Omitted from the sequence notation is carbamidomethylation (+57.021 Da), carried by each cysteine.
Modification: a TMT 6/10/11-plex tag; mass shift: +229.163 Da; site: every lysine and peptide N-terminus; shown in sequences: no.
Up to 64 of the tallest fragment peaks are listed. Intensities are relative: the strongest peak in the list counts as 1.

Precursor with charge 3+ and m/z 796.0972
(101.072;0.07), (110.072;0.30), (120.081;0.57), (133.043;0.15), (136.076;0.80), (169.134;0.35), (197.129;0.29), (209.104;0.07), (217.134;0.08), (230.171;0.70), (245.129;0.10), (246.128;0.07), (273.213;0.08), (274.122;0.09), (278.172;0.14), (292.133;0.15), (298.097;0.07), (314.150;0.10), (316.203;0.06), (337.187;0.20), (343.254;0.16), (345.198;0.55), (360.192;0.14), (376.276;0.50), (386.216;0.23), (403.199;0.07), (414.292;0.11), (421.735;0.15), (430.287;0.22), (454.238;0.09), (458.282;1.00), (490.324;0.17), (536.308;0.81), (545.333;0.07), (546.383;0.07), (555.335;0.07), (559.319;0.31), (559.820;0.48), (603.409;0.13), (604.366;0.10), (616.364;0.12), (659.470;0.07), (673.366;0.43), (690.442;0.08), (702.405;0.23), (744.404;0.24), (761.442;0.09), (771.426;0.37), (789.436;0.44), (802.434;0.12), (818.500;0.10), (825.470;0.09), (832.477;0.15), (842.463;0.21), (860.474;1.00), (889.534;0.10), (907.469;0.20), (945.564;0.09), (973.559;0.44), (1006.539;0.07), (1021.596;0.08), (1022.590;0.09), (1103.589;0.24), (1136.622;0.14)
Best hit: DIPFSAIYFPVYAHCK
Probability correct: 99%
Chemical formula: C109[13C]8H170N22[15N]2O27S; Explained intensity: 76%; Bond coverage: 15 of 15; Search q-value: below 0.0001; Species: Mus musculus; Neutral mass: 2385.270 Da; Order not fixed by the main ion series: none
Annotated peaks: 110.072: imm H, 120.081: imm F, 133.043: imm C(cam), 136.076: imm Y, 169.134: PV-CO internal, 197.129: PV internal, 209.104: AH internal, 217.134: PF-CO internal, 230.171: tag ion, 245.129: PF internal, 298.097: HC internal, 337.187: y3^2+, 345.198: b1, 360.192: PVY internal, 376.276: y1, 403.199: PFSA internal, 430.287: a2, 454.238: y5^2+, 458.282: b2, 536.308: y2, 555.335: b3, 673.366: y3, 702.405: b4, 744.404: y4, 761.442: a5, 771.426: b5-H2O, 789.436: b5, 832.477: a6, 842.463: b6-H2O, 860.474: b6, 907.469: y5, 945.564: a7, 973.559: b7, 1006.539: y6, 1103.589: y7, 1136.622: b8

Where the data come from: The sample comes from Mus musculus. The sample was digested using trypsin. The data come from Q Exactive HF.